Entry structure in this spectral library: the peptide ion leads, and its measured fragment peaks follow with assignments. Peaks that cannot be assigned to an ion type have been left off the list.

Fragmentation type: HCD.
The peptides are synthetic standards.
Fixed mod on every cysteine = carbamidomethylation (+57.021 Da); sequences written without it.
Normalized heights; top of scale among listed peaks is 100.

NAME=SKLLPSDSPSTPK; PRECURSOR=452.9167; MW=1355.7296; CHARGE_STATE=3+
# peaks
129.102/100 (y1-H2O)
130.086/26 (y1-NH3)
147.113/31 (y1)
199.107/19 (b2-NH3)
216.134/16 (b2)
226.155/10 (y2-H2O)
244.165/44 (y2)
265.152/25 (y5++)
270.181/7 (b5++)
282.109/7 (int PSD-H2O)
300.119/12 (int PSD)
311.207/15 (b3-H2O)
329.218/14 (b3)
345.213/7 (y3)
355.270/7 (int KLL)
381.211/7 (y11+++)
387.151/8 (int PSDS)
414.307/10 (a4)
432.246/14 (y4)
442.303/39 (b4)
449.222/8 (y9-H2O++)
529.298/44 (y5)
616.327/16 (y6)
731.349/12 (y7)
741.412/10 (b7)
818.393/10 (y8)
Probability correct: 0.99

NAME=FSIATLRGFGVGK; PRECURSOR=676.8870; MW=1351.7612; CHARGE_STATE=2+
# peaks
112.086/12 (imm R-NH3)
120.081/100 (imm F)
129.102/99 (y1-H2O)
130.085/23 (y1-NH3)
147.113/46 (y1)
173.127/12 (int SI-CO)
177.101/9 (int GF-CO)
186.123/16 (y2-H2O)
187.106/10 (y2-NH3)
201.123/10 (int SI)
204.134/52 (y2)
205.098/9 (int GF)
207.113/41 (a2)
217.098/12 (b2-H2O)
235.106/39 (b2)
330.180/18 (b3-H2O)
603.356/12 (y12++)
603.855/13 (y12++ 13C)
720.411/10 (y7)
789.455/12 (b7)
833.493/14 (y8)
934.545/41 (y9)
987.563/14 (y10-H2O)
1005.583/73 (y10)
1050.563/15 (b10)
1118.668/21 (y11)
1205.703/19 (y12)
Probability correct: 0.99